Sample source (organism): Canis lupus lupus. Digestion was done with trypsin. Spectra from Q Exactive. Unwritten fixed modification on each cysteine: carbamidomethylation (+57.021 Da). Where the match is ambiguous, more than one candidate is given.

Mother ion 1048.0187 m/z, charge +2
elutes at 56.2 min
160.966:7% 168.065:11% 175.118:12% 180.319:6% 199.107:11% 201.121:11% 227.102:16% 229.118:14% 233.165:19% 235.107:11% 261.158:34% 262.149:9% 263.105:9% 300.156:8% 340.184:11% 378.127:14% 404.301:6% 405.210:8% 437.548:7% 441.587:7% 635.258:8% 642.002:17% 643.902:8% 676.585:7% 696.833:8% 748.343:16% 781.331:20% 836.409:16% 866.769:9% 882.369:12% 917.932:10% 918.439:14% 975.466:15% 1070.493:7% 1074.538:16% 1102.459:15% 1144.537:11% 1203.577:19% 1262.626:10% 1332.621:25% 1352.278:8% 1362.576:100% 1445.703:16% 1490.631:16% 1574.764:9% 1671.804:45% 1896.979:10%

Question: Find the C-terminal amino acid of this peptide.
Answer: Arginine, R.

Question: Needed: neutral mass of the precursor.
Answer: It is 2094.023 Da, since (m/z − 1.00728) × 2 gives that value.

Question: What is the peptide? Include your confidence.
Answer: IFYPEIEEVQVLDDTER
Assignment confidence: confident, 99%

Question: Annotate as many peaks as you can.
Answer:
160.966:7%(?) 168.065:11%(?) 175.118:12%(y1) 180.319:6%(?) 199.107:11%(?) 201.121:11%(?) 227.102:16%(?) 229.118:14%(?) 233.165:19%(a2) 235.107:11%(?) 261.158:34%(b2) 262.149:9%(?) 263.105:9%(?) 300.156:8%(?) 340.184:11%(internal PEI) 378.127:14%(?) 404.301:6%(?) 405.210:8%(y3) 437.548:7%(?) 441.587:7%(?) 635.258:8%(y5) 642.002:17%(?) 643.902:8%(?) 676.585:7%(?) 696.833:8%(?) 748.343:16%(y6) 781.331:20%(?) 836.409:16%(y14^2) 866.769:9%(?) 882.369:12%(?) 917.932:10%(y15^2) 918.439:14%(y15^2 13C) 975.466:15%(y8) 1070.493:7%(?) 1074.538:16%(y9) 1102.459:15%(?) 1144.537:11%(?) 1203.577:19%(y10) 1262.626:10%(?) 1332.621:25%(y11) 1352.278:8%(?) 1362.576:100%(?) 1445.703:16%(y12) 1490.631:16%(?) 1574.764:9%(y13) 1671.804:45%(y14) 1896.979:10%(?)

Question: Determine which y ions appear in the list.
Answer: y1, y3, y5, y6, y8, y9, y10, y11, y12, y13, y14 and y15.

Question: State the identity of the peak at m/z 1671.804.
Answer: m/z 1671.804: y14, the last 14 residues (PEIEEVQVLDDTER), charge 1+.